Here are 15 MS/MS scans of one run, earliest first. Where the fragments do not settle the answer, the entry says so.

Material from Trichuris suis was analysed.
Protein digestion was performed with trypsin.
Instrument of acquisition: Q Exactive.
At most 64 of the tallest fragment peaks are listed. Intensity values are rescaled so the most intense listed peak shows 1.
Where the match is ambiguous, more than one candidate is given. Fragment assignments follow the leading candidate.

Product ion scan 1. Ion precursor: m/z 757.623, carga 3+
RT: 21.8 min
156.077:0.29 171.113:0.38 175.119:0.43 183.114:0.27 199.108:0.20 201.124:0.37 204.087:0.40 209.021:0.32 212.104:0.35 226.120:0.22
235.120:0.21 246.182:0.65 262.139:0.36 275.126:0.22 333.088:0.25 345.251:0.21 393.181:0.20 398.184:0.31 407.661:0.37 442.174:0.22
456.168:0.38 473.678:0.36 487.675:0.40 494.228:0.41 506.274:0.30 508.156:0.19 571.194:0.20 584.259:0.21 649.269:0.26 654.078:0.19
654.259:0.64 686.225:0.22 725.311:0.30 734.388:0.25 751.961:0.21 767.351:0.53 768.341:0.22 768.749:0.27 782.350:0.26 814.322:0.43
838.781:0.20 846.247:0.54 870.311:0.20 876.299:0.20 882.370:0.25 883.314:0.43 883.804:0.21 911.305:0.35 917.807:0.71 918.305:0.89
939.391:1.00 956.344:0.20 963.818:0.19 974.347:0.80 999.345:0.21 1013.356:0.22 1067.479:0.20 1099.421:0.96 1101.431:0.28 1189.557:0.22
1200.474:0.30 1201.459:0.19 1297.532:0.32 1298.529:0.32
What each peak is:
y8+: 939.391
y9+: 1099.421
b8+: 974.347
y5+: 654.259
y6+: 767.351
b7+: 814.322
y4+: 494.228
b8++: 487.675
int SC[+71.0371]GH: 456.168
b7++: 407.661
y2+: 262.139
y11+ isotope: 1298.529
y11+: 1297.532
y10+: 1200.474
y11++: 649.269
y7+: 882.370
int C[+57.0215]GD: 333.088
precursor-NH3+++: 751.961
b5+: 584.259
b8-H2O+: 956.344
b2-NH3+: 199.108
y3+: 393.181
int C[+57.0215]TMD: 508.156
Top candidate: KSC[+71.0371]GHDDC[+57.0215]PTC[+57.0215]GDIC[+57.0215]TMDK [more likely than not]
Precursor neutral mass: 2269.847 Da

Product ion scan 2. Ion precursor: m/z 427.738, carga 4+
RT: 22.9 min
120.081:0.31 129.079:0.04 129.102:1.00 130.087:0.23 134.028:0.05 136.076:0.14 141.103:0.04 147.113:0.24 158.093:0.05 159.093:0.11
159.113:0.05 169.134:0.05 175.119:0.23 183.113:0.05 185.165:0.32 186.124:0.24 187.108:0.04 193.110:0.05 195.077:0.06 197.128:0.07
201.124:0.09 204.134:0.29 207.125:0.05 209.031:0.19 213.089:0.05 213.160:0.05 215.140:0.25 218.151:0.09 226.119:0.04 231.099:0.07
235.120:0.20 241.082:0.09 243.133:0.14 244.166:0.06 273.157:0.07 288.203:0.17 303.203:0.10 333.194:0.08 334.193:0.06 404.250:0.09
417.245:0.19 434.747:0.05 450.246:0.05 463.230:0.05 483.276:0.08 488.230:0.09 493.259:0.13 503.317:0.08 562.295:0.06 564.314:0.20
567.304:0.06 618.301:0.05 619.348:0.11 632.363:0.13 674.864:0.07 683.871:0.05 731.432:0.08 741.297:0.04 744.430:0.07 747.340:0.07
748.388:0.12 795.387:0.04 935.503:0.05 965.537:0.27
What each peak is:
y1-H2O+: 129.102
a2+: 185.165
y2+: 204.134
y9+: 965.537
y2-H2O+: 186.124
y1+: 147.113
y1-NH3+: 130.087
y6+: 632.363
y14++: 748.388
y12++: 619.348
y3+: 303.203
y4+: 404.250
y9++: 483.276
y5+: 503.317
y7+: 731.432
y13-H2O++: 674.864
int SGK: 273.157
int PHVEV: 562.295
b2+: 213.160
y13++: 683.871
y8++: 434.747
int PHVE: 463.230
y2-NH3+: 187.108
Top candidate: VIEQ[+0.9840]SGKPHVEVTVGK [highly likely]
Molecular formula: C75H126N20O25
Precursor neutral mass: 1706.923 Da

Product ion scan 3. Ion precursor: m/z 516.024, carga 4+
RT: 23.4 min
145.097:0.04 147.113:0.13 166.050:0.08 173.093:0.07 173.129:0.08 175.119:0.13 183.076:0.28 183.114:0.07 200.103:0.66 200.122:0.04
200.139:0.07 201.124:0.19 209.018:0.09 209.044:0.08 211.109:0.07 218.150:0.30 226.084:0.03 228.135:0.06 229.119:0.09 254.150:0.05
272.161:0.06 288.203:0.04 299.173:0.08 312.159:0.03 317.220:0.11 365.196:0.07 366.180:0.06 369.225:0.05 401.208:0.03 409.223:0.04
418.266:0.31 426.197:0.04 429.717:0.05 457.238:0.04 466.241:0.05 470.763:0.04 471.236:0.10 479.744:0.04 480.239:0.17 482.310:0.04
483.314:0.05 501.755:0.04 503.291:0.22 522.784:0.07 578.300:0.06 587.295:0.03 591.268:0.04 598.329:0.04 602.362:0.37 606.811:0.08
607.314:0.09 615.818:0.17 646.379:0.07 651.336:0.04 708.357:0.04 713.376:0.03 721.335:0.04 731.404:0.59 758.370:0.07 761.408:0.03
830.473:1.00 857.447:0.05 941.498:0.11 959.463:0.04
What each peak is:
y4+: 418.266
y2+: 218.150
y2-NH3+: 201.124
b9++: 480.239
b12++: 615.818
y1+: 147.113
y3+: 317.220
b9-H2O++: 471.236
b5+: 607.314
b12-H2O++: 606.811
y6+: 646.379
b2-NH3+: 211.109
b3+: 365.196
a2+: 200.139
b2+: 228.135
b11-H2O++: 578.300
int GTI: 272.161
b8++: 429.717
int GTI-H2O: 254.150
int HGTI: 409.223
b13++: 651.336
b14++: 708.357
b9+: 959.463
b11++: 587.295
b7++: 401.208
Top candidate: VQHIQ[+0.9840]GHGTITGANEVTVAK [more likely than not]; VQ[+0.9840]HIQGHGTITGANEVTVAK [less likely]
Precursor neutral mass: 2060.067 Da

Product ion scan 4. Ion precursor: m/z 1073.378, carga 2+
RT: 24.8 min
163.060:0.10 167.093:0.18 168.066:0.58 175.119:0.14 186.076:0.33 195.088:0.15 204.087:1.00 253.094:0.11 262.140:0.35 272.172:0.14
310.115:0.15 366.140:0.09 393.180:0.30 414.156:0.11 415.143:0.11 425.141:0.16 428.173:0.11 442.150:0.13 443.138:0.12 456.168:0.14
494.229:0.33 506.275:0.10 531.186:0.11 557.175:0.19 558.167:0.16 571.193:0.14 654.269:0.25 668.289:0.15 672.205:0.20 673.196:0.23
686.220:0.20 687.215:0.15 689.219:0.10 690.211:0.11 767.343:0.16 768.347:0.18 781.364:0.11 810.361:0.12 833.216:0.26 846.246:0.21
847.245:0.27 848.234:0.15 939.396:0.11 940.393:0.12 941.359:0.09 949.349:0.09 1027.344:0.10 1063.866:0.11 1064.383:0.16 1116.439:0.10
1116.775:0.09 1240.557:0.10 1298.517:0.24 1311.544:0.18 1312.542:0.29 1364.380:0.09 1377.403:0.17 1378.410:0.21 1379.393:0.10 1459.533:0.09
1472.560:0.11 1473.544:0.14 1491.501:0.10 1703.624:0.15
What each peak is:
y2+: 262.140
y4+: 494.229
y3+: 393.180
y5+: 654.269
b12+: 1378.410
b6+: 672.205
b5+: 557.175
y6+ isotope: 768.347
y6+: 767.343
int GHDD: 425.141
int GHD: 310.115
y14+: 1703.624
y12+: 1473.544
b4+: 442.150
y8+ isotope: 940.393
precursor-H2O++: 1063.866
y8+: 939.396
a4+: 414.156
b13+: 1491.501
y16++: 949.349
Top candidate: SC[+57.0215]GHDDC[+57.0215]P[+15.9949]TC[+57.0215]GDIC[+57.0215]TMDK selected as M+1 [more likely than not]
Precursor neutral mass: 2144.741 Da (M+1 peak)

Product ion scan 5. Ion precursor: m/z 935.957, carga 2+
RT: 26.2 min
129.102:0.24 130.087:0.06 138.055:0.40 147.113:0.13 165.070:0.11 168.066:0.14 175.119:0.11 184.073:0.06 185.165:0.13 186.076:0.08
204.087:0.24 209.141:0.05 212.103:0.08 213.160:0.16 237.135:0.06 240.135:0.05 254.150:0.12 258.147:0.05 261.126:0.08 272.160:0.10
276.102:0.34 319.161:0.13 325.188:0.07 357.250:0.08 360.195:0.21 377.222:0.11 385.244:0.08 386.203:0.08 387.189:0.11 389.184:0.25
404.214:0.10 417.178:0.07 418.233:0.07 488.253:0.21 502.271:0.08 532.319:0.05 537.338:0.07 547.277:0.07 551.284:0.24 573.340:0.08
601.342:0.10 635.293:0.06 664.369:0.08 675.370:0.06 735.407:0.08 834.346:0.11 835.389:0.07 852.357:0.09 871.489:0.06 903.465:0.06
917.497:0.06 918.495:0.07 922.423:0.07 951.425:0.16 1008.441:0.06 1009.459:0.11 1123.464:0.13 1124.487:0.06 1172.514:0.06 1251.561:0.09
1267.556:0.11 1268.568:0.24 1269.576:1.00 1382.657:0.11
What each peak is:
y11+: 1269.576
int LM[+15.9949]Q: 389.184
y1-H2O+: 129.102
b4+: 488.253
b3+: 360.195
b2+: 213.160
y1+: 147.113
a2+: 185.165
y3+: 319.161
y9+: 1009.459
y12+: 1382.657
b5+: 601.342
y11-H2O+: 1251.561
a5+: 573.340
int LM[+15.9949]QL: 502.271
y8+: 922.423
y7+: 835.389
b5-CH4SO+: 537.338
y5+: 547.277
y4+: 418.233
y1-NH3+: 130.087
y6+: 675.370
y11++: 635.293
y10+: 1172.514
Top candidate: VLM[+15.9949]QLPYSSC[+57.0215]KEVGDK selected as M+1 [almost certain]
Molecular formula: C80H132N20O27S2
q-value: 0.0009
Precursor neutral mass: 1869.899 Da (M+1 peak)

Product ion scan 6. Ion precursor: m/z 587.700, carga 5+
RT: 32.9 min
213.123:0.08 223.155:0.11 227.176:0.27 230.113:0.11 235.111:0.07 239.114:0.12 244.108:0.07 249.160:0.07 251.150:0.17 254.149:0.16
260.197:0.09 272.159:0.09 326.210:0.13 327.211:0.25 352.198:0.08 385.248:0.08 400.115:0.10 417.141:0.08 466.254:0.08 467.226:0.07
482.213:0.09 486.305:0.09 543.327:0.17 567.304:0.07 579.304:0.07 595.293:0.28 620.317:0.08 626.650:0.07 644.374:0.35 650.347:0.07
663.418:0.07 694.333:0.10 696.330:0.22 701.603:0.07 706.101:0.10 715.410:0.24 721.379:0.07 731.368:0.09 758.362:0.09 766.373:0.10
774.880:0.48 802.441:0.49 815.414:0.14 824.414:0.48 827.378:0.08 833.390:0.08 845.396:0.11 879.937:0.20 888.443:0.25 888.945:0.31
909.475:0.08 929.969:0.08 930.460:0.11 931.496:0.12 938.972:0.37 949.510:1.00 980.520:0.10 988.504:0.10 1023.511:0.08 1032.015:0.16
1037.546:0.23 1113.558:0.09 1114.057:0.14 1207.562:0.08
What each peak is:
y13++: 824.414
y12++: 774.880
y15++: 938.972
y14++ isotope: 888.945
b5+: 595.293
y14++: 888.443
y5+: 696.330
y14-NH3++: 879.937
y17++: 1032.015
y18++ isotope: 1114.057
y13-H2O++: 815.414
y15-NH3++: 930.460
y16++: 988.504
y12-NH3++: 766.373
y11++: 731.368
int GWTH: 482.213
y18++: 1113.558
y15-H2O++: 929.969
int THL: 352.198
y6+: 833.390
y17-NH3++: 1023.511
y3+: 467.226
a5+: 567.304
Top candidate: IGWTHLYSVTQVSVRPFEHTQYER selected as M+1 [almost certain]
Molecular formula: C134H197N37O38
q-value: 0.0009
Precursor neutral mass: 2933.464 Da (M+1 peak)

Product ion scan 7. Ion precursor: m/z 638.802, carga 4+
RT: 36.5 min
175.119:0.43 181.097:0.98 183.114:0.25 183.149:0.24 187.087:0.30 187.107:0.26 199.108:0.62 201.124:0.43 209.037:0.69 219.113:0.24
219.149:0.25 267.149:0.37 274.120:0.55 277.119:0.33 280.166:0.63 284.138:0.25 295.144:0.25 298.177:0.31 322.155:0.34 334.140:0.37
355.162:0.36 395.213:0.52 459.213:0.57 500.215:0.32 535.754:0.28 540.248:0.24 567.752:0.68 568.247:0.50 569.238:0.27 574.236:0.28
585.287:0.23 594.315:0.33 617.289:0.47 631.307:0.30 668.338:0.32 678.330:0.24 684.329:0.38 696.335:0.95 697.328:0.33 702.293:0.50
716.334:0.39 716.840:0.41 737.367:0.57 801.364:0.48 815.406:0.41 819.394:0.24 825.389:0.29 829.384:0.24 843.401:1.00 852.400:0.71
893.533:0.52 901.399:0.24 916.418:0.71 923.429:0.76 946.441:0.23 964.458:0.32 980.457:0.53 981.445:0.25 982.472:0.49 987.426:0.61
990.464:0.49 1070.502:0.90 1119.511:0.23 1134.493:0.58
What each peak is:
b7+: 843.401
b6+: 696.335
y9-CH4SO+: 1070.502
y8-CH4SO+: 923.429
b16-NH3++: 916.418
y9++: 567.752
int PTV-H2O: 280.166
y8+: 987.426
y9+: 1134.493
y6-CH4SO+: 737.367
y3+: 459.213
b17-NH3++: 980.457
y3-CH4SO+: 395.213
y5+: 702.293
b8+: 990.464
y6+: 801.364
y10++: 617.289
y1+: 175.119
y12++ isotope: 716.840
a7+: 815.406
y12++: 716.334
int EGF: 334.140
y2+: 322.155
a6+: 668.338
int PTV: 298.177
int PTVFAD: 631.307
b7-H2O+: 825.389
y9-CH4SO++: 535.754
y4+: 574.236
b6-H2O+: 678.330
y10-CH4SO++: 585.287
b9+: 1119.511
Top candidate: KFSEGFFFEPTVFADVQDHM[+15.9949]R selected as M+2 [almost certain]
Molecular formula: C118H164N28O34S
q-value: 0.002
Precursor neutral mass: 2551.179 Da (M+2 peak)

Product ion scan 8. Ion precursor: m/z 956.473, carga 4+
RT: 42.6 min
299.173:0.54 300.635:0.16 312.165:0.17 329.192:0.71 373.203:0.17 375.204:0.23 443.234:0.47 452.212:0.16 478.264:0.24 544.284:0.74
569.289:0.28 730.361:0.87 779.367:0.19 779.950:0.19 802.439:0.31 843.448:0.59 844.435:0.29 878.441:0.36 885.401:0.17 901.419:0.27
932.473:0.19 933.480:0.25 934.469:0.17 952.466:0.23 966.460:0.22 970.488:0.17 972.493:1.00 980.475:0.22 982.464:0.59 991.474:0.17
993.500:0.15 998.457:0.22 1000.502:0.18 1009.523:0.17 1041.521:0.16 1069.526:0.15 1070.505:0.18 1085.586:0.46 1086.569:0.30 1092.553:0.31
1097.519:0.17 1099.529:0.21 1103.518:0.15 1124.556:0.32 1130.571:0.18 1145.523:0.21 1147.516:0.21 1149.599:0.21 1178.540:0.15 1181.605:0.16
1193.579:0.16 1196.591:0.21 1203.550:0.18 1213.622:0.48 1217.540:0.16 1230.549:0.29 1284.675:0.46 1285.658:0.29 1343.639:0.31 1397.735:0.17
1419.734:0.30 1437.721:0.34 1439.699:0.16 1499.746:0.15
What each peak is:
y8+: 972.493
y6+: 730.361
y5+: 544.284
y3+: 329.192
y7+: 843.448
b3+: 299.173
y10+: 1213.622
y4+: 443.234
y11+: 1284.675
y9+: 1085.586
y10-NH3+: 1196.591
y12+: 1397.735
y3-NH3+: 312.165
y28+++: 1041.521
Top candidate: LANLGC[+57.0215]ATGHPSFVM[+15.9949]STSFSNQTLAQIELWTNPGR selected as M+1 [more likely than not]; LANLGC[+57.0215]ATGHPSFVM[+15.9949]STSFSN[+0.9840]QTLAQIELWTNPGR [less likely]
Precursor neutral mass: 3821.863 Da (M+1 peak)

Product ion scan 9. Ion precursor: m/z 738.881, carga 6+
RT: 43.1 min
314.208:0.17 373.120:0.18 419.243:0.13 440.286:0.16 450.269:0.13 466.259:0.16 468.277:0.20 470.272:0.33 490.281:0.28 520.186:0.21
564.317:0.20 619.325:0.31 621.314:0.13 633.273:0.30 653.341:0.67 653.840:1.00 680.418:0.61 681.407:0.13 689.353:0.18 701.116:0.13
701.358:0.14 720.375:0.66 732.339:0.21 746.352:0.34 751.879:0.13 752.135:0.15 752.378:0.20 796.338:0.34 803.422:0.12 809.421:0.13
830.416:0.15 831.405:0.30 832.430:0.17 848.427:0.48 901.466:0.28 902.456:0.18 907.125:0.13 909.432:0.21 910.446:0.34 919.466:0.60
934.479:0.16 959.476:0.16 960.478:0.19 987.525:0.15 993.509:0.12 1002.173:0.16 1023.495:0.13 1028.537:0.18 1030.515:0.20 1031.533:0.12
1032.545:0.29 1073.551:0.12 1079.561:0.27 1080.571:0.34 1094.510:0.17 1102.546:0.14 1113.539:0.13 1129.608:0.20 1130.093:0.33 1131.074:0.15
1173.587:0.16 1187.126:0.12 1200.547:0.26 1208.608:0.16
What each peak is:
y17+++: 653.341
y6+: 720.375
y8+: 919.466
y7+: 848.427
int PC[+57.0215]DFIL: 746.352
y5+: 619.325
y7-NH3+: 831.405
int PC[+57.0215]DFI: 633.273
y9+: 1032.545
y8-H2O+: 901.466
y4+: 490.281
int PC[+57.0215]DF: 520.186
y8-NH3+: 902.456
int PC[+57.0215]D: 373.120
y7-H2O+: 830.416
y3+: 419.243
Top candidate: MIPC[+57.0215]DFILPIETHNPIRN[+0.9840]GLHHEILTANFLAQTEALMR selected as M+1 [about even]; MIPC[+57.0215]DFILPIETHN[+0.9840]PIRNGLHHEILTANFLAQTEALMR selected as M+1 [less likely]; MIPC[+57.0215]DFILPIETHNPIRNGLHHEILTAN[+0.9840]FLAQTEALMR selected as M+1 [less likely]; MIPC[+57.0215]DFILPIETHNPIRNGLHHEILTANFLAQTEALMR selected as M+2 [less likely]
Precursor neutral mass: 4427.242 Da (M+1 peak)

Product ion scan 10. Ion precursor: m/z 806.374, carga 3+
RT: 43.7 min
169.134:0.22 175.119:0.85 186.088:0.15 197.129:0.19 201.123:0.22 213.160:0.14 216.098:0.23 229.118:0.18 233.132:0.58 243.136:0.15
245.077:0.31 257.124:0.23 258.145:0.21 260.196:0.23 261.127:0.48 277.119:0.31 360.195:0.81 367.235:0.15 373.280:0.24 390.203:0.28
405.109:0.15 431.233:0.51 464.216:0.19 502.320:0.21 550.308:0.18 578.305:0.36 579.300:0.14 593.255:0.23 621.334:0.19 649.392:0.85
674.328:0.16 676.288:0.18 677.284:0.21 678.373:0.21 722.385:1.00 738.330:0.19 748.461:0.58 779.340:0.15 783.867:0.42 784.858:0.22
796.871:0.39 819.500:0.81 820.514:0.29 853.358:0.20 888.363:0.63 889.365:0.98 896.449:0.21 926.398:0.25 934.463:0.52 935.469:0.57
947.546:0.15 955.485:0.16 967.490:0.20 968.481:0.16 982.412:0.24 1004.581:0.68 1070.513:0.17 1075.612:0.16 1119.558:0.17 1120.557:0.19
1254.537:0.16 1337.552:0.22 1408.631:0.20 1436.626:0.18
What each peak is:
y5+: 649.392
b3+: 360.195
y7+: 819.500
y9+: 1004.581
a2+: 233.132
y6+: 748.461
b4+: 431.233
b2+: 261.127
b5+: 578.305
int FEL: 390.203
b8+: 982.412
y3+: 373.280
int AGQ: 257.124
y2+: 260.196
y4+: 502.320
b7+: 853.358
b2-CH4SO+: 197.129
b6+: 738.330
a5+: 550.308
y10+: 1075.612
int C[+57.0215]DE: 405.109
b4-CH4SO+: 367.235
y8+: 947.546
Top candidate: M[+15.9949]IVAFC[+57.0215]DEEDDAGQAVFELLK selected as M+1 [almost certain]
Molecular formula: C105H162N24O37S2
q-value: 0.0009
Precursor neutral mass: 2416.100 Da (M+1 peak)

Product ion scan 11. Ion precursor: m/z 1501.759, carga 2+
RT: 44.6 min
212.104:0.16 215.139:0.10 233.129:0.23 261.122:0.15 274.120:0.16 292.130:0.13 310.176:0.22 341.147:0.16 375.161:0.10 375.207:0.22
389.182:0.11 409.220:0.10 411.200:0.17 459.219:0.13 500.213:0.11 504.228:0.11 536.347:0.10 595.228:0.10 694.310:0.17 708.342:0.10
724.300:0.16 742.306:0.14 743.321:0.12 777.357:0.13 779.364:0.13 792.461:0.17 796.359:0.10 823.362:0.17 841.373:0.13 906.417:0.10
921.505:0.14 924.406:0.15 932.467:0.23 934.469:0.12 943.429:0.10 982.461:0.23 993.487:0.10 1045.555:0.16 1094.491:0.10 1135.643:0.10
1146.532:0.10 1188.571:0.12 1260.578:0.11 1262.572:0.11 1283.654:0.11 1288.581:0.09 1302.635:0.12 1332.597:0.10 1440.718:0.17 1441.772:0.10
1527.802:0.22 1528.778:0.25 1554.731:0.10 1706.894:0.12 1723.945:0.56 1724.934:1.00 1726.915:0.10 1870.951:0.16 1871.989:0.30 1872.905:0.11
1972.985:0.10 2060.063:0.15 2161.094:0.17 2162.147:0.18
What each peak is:
y15+ isotope: 1724.934
y15+: 1723.945
y2+: 310.176
y13+: 1527.802
y6+: 792.461
b8-H2O+: 823.362
b7-H2O+: 724.300
b3-H2O+: 274.120
b9-H2O+: 924.406
b7+: 742.306
y7+: 921.505
b3+: 292.130
b8+: 841.373
y15-NH3+: 1706.894
y4+: 536.347
y9+: 1135.643
Top candidate: FSGFTSDVTSTFPVSGTFTLEQQLIYK selected as M+2 [highly likely]
Molecular formula: C139H206N30O44
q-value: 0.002
Precursor neutral mass: 3001.503 Da (M+2 peak)

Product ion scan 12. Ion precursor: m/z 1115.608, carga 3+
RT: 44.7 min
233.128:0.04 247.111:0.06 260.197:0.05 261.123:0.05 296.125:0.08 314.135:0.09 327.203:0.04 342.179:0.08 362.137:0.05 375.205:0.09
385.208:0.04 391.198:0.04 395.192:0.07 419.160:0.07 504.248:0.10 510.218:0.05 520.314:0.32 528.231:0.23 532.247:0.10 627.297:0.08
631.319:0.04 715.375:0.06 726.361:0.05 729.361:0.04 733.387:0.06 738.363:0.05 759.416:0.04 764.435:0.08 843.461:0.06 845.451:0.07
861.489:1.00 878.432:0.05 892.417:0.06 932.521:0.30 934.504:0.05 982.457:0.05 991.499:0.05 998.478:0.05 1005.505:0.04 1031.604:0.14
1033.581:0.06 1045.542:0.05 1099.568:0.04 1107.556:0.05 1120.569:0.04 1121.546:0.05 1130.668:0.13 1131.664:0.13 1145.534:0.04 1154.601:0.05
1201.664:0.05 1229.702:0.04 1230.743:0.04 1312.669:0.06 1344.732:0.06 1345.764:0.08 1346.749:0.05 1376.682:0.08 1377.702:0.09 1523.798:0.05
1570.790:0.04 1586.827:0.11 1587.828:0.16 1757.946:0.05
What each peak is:
y7+: 861.489
y4+: 520.314
y8+: 932.521
int PESVD: 528.231
b14+ isotope: 1587.828
y9+: 1031.604
y10+ isotope: 1131.664
y10+: 1130.668
b14+: 1586.827
b5+: 532.247
a5+: 504.248
int PES: 314.135
int NFL: 375.205
b12+: 1376.682
int PPF: 342.179
int PES-H2O: 296.125
int PESVDV: 627.297
y6+: 764.435
b4+: 419.160
b2+: 247.111
y12+: 1344.732
b8+: 892.417
int PY: 261.123
b3+: 362.137
b18-NH3++: 991.499
y2+: 260.197
b6+: 631.319
int VDGI: 385.208
int PY-CO: 233.128
int IVN: 327.203
b9+: 1005.505
Top candidate: M[+15.9949]VDGIVNFLNKEPLPESVDVVVAPPFPYLK selected as M+2 [highly likely]
Molecular formula: C157H244N34O44S
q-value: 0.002
Precursor neutral mass: 3343.802 Da (M+2 peak)

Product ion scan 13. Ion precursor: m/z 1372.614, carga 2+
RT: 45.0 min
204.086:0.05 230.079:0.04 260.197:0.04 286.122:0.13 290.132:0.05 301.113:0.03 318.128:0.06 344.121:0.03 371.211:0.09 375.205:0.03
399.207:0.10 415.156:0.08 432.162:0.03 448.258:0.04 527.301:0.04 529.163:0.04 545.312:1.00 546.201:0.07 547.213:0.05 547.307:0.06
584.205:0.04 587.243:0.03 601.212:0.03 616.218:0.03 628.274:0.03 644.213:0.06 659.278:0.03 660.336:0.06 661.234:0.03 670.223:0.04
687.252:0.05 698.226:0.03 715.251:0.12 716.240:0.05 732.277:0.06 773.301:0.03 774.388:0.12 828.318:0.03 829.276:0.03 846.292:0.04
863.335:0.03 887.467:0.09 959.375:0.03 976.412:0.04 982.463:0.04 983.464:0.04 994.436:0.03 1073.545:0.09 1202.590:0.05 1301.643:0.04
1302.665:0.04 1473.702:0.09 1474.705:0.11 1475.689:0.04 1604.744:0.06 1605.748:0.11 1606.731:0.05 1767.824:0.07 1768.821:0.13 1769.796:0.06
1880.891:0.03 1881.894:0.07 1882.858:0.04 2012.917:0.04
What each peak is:
y5+: 545.312
int PGM: 286.122
y15+ isotope: 1768.821
y7+: 774.388
b6-NH3+: 715.251
y13+ isotope: 1474.705
y14+ isotope: 1605.748
int PGMI: 399.207
y9+: 1073.545
y8+: 887.467
y13+: 1473.702
int NDNA: 415.156
y16+ isotope: 1881.894
y15+: 1767.824
y14+: 1604.744
y6+: 660.336
b5-NH3+: 644.213
b6+: 732.277
b2+: 318.128
y10+: 1202.590
a2+: 290.132
int ND: 230.079
b7-NH3+: 846.292
y2+: 260.197
y4+: 448.258
y11+: 1301.643
b8+: 976.412
int DNA: 301.113
y16+: 1880.891
int NDN: 344.121
b8-NH3+: 959.375
b5+: 661.234
Top candidate: WMNDNAMLYMGDVEWINDPGMIK selected as M+1 [almost certain]
Molecular formula: C121H179N29O36S4
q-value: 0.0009
Precursor neutral mass: 2743.213 Da (M+1 peak)

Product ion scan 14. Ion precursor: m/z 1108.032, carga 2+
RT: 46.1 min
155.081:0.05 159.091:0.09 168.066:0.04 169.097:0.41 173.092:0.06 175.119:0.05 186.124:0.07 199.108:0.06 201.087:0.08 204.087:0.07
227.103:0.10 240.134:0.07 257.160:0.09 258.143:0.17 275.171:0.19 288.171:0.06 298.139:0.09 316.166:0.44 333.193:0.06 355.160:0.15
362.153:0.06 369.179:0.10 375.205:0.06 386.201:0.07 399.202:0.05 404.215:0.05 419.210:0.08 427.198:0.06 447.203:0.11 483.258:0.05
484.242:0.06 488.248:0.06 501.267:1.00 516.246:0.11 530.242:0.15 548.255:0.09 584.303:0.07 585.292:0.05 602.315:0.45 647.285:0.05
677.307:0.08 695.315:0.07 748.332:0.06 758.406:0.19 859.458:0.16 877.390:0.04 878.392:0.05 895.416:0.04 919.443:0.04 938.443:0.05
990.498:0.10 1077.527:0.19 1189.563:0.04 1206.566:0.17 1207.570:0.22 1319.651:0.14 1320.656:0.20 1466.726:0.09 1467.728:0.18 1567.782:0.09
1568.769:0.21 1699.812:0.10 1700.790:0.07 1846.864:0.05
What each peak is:
y4+: 501.267
y5+: 602.315
int PAF: 316.166
int PA: 169.097
y11+ isotope: 1207.570
y12+ isotope: 1320.656
y7+: 758.406
y10+: 1077.527
y2+: 275.171
y13+ isotope: 1467.728
y2-NH3+: 258.143
y11+: 1206.566
y8+: 859.458
int PEQ: 355.160
y12+: 1319.651
int PAFM: 447.203
b5+: 516.246
y9+: 990.498
int EP: 227.103
b4+: 369.179
y2-H2O+: 257.160
b3+: 298.139
y13+: 1466.726
int PAFMT: 548.255
y14+: 1567.782
b2+: 201.087
y5-H2O+: 584.303
y3-H2O+: 386.201
a2+: 173.092
y4-NH3+: 484.242
b7+: 748.332
a5+: 488.248
int TP: 199.108
b6+: 647.285
y5-NH3+: 585.292
y3+: 404.215
y4-H2O+: 483.258
b8-H2O+ isotope: 878.392
y11-NH3+: 1189.563
b8-H2O+: 877.390
b8+: 895.416
Top candidate: AEPAFMTFLESMTGVTPEQK selected as M+1 [almost certain]
Molecular formula: C98H152N22O32S2
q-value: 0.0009
Precursor neutral mass: 2214.049 Da (M+1 peak)

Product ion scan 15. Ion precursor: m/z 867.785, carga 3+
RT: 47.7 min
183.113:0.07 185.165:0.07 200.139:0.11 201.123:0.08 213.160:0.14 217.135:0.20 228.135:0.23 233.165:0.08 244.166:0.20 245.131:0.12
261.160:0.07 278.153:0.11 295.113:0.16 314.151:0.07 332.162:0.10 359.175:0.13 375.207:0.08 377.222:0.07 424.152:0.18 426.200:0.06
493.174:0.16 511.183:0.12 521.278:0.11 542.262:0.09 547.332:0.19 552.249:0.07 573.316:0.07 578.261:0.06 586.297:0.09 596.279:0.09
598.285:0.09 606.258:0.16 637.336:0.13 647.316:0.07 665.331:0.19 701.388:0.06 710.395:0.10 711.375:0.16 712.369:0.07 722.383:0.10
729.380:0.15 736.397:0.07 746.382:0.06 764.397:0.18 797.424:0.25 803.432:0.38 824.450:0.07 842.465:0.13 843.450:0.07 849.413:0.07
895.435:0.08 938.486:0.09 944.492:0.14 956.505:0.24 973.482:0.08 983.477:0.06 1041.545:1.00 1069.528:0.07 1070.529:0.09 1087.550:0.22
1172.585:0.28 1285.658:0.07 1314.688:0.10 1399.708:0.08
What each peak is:
y9+: 1041.545
y10+: 1172.585
y7+: 797.424
b10+: 956.505
b3+: 228.135
b11+: 1087.550
y5+: 547.332
int PFSYGL: 665.331
b8-H2O+: 711.375
b8+: 729.380
int LV: 213.160
y8+: 944.492
b9+: 842.465
int LNM: 359.175
int ML: 245.131
a3+: 200.139
y2+: 278.153
y9++: 521.278
y6+: 710.395
int PFS: 332.162
b13+: 1314.688
b7-H2O+: 598.285
b11-NH3+: 1070.529
b10-H2O+: 938.486
y12+: 1399.708
y3+: 377.222
int LV-CO: 185.165
b9-H2O+: 824.450
int PFS-H2O: 314.151
b11-H2O+: 1069.528
int PFSYG: 552.249
y11+: 1285.658
b5-H2O+: 426.200
a8+: 701.388
Top candidate: VGASEATLLNMLNIMPFSYGLVMK selected as M+2 [almost certain]
Molecular formula: C117H191N27O33S3
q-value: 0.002
Precursor neutral mass: 2600.333 Da (M+2 peak)